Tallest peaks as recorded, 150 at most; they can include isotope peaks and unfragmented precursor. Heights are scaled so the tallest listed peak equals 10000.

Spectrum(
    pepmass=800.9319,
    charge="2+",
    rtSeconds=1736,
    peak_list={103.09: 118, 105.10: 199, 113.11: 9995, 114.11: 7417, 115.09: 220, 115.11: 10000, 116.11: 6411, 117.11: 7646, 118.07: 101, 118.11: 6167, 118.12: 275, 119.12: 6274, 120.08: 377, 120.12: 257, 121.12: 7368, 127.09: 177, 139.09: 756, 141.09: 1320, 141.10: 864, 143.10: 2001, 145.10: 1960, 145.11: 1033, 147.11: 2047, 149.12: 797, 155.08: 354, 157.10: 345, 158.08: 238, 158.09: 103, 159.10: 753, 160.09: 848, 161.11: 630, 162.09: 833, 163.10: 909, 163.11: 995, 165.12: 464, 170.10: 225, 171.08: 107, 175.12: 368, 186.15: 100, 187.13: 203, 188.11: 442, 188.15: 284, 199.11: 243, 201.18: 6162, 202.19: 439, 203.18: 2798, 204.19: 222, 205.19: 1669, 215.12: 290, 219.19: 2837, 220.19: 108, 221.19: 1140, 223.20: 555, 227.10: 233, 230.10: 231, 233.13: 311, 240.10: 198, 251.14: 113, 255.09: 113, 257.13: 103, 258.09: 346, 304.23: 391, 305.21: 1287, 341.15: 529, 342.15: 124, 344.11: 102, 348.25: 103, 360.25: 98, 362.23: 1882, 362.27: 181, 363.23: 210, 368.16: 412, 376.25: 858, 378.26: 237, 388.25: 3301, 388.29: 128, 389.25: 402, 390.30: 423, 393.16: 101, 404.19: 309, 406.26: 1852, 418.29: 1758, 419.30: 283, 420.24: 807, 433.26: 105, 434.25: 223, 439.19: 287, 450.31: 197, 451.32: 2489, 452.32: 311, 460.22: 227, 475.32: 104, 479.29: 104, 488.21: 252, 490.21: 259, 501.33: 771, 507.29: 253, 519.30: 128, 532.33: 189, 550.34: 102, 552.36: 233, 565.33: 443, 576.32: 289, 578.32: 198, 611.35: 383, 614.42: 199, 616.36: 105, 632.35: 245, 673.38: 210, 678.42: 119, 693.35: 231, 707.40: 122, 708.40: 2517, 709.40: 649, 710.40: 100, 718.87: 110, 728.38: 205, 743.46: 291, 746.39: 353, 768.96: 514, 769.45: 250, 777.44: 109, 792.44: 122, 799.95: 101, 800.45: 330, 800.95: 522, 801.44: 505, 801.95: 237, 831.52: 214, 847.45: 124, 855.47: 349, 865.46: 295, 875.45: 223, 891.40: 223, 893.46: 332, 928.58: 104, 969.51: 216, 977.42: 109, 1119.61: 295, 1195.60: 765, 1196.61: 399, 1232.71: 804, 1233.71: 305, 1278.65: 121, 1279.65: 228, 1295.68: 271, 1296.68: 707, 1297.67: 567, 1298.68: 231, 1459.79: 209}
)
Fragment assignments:
reporter ion 113.11
reporter ion 114.11
reporter ion 115.11
reporter ion 116.11
reporter ion 117.11
reporter ion 118.11
reporter ion 118.12
reporter ion 119.12
reporter ion 120.12
reporter ion 121.12
tag ion 305.21
a1 378.26
b1 406.26
y1 451.32
y1+i 452.32
a2 475.32
y2 611.35
b3 632.35
y3 708.40
y3+i 709.40
y3+2i 710.40
b4-H2O 728.38
b4 746.39
y4 855.47
b5-H2O 875.45
b5 893.46
y5 969.51
y7 1195.60
y7+i 1196.61
Proposed peptide: [+304.2054]-TPENFPC[+57.0215]K[+304.2054] - secure
PTMs: an iTRAQ 8-plex tag on the N-terminus, carbamidomethylation on C7 and an iTRAQ 8-plex tag on K8 | Chemical formula: C57[13C]14H113N17[15N]2O20S | Precursor mass error: -3.0 ppm | Protein match: Plasminogen (PLG, P00747) | Residues: 310-317 | Taxon: Homo sapiens

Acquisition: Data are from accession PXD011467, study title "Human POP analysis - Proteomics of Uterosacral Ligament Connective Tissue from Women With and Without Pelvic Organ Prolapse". The sample derives from Homo sapiens. The sample: material: uterosacral ligament connective tissue. The digestion used trypsin. Spectra were acquired on Q Exactive.